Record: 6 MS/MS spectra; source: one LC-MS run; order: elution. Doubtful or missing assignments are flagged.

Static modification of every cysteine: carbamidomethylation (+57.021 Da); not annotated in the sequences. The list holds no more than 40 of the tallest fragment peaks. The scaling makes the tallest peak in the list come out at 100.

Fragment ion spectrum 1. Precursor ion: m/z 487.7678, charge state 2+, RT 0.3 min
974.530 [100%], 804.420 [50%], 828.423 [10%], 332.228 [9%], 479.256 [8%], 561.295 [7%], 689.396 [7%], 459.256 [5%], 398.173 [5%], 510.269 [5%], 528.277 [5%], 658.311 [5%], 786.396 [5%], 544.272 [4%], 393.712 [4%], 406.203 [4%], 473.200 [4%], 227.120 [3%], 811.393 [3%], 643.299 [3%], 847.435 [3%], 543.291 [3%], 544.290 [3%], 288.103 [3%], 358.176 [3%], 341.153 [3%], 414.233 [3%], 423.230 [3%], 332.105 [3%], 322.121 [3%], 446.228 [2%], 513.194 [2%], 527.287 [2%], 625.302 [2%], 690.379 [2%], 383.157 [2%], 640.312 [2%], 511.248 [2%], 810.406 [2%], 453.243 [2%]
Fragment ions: nothing assigned
Candidate sequences: unassigned

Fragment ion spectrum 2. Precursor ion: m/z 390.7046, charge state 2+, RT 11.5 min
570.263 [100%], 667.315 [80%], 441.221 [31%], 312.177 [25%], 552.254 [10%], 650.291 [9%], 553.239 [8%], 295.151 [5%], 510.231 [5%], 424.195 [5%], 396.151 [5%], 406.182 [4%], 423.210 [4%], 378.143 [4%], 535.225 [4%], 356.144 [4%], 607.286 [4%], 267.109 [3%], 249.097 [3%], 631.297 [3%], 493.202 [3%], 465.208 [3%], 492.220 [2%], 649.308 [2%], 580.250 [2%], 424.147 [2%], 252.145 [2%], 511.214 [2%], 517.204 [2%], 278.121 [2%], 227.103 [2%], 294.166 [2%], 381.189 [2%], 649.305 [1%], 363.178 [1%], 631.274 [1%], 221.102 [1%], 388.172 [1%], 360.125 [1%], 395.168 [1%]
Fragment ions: nothing assigned
Candidate sequences: unidentified

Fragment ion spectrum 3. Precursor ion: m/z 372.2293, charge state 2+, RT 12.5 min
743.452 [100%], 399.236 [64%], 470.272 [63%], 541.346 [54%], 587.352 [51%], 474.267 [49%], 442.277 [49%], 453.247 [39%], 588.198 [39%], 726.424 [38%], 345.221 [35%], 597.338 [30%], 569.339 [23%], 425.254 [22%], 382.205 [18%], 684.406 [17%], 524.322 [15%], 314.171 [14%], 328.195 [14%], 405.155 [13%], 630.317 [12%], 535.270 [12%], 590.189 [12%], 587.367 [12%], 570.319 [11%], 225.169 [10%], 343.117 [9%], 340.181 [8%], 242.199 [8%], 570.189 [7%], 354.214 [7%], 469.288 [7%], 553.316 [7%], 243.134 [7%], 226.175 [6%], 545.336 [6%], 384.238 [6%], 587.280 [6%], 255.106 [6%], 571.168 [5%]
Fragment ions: nothing assigned
Candidate sequences: not identified

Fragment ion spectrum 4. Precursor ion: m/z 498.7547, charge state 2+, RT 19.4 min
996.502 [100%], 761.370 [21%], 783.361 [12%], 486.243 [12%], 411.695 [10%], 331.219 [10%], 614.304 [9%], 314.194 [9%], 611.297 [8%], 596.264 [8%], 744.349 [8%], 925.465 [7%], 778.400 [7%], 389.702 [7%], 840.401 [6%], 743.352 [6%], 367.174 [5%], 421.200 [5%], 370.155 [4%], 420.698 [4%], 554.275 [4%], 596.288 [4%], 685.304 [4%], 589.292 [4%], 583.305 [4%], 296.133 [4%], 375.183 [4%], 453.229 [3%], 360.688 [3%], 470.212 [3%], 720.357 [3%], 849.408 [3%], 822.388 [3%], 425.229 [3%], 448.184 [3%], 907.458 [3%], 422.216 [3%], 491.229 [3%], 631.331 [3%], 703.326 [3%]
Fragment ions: nothing assigned
Candidate sequences: unknown

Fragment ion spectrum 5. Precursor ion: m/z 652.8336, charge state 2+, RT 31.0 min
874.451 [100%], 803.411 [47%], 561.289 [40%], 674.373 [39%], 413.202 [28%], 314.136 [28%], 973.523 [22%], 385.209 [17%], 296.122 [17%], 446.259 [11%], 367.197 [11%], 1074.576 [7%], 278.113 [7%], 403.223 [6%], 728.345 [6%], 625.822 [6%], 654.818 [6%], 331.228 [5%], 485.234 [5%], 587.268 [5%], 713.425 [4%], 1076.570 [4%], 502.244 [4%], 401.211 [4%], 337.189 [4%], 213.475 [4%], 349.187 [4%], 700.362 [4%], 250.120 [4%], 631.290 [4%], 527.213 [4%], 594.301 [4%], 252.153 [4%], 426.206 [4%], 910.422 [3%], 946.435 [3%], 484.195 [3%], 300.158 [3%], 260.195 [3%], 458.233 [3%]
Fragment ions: nothing assigned
Candidate sequences: not identified

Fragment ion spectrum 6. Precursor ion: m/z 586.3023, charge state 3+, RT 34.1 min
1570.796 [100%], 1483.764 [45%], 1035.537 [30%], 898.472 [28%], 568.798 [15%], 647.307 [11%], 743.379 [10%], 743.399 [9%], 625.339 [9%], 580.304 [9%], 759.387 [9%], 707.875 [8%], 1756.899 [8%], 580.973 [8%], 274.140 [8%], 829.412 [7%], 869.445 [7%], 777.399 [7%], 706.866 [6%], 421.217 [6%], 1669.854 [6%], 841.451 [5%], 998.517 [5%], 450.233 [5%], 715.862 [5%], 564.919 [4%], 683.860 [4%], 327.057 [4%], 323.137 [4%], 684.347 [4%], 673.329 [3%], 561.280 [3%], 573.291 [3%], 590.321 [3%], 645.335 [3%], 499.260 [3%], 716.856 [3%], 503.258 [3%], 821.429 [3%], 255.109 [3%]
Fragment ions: nothing assigned
Candidate sequences: not identified

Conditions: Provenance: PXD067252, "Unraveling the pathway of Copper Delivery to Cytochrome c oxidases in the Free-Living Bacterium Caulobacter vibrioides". The sample was prepared from Caulobacter vibrioides NA1000. The sample: strain: NA1000; material: whole cells. The digesting enzyme was trypsin. Instrument: timsTOF Pro.